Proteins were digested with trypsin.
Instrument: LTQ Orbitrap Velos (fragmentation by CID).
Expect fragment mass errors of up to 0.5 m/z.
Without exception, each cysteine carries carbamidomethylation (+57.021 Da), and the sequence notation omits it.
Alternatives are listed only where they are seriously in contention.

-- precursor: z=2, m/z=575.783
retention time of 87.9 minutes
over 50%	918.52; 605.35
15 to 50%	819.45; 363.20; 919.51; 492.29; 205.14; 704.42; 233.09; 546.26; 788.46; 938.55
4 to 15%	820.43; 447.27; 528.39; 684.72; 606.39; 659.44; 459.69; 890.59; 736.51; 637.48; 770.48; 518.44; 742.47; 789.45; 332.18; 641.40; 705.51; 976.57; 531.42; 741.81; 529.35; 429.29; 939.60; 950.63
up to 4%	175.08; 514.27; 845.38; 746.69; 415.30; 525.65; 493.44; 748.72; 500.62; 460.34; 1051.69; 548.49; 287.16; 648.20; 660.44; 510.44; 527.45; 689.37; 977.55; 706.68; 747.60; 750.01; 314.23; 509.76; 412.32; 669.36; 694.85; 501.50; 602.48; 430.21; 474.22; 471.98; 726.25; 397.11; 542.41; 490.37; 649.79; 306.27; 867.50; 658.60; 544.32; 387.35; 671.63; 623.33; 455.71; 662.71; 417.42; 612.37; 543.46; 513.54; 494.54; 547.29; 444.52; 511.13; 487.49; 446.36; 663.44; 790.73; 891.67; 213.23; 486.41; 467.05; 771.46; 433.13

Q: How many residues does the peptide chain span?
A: The peptide is 10 residues long.

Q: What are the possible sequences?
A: TMVDVLEGMR
Match probability: 99%

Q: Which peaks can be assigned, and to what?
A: 175.08 -> y1 | 306.27 -> y2 | 363.20 -> y3 | 492.29 -> y4 | 605.35 -> y5 | 704.42 -> y6 | 819.45 -> y7 | 918.52 -> y8 | 459.69 -> y8^2+ | 233.09 -> b2 | 332.18 -> b3 | 447.27 -> b4 | 546.26 -> b5 | 659.44 -> b6 | 788.46 -> b7 | 845.38 -> b8 | 976.57 -> b9 | 474.22 -> y4-18 | 314.23 -> b3-18 | 429.29 -> b4-18 | 528.39 -> b5-18 | 641.40 -> b6-18 | 770.48 -> b7-18 | 205.14 -> a2 | 493.44 -> y4 isotope | 529.35 -> b5-18 isotope | 547.29 -> b5 isotope | 606.39 -> y5 isotope | 660.44 -> b6 isotope | 705.51 -> y6 isotope | 771.46 -> b7-18 isotope | 789.45 -> b7 isotope | 820.43 -> y7 isotope | 919.51 -> y8 isotope | 977.55 -> b9 isotope

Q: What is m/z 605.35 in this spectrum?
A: m/z 605.35 is labelled y5, which refers to the last 5 residues (LEGMR), charge 1+.

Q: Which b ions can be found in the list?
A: b2, b3, b4, b5, b6, b7, b8 and b9.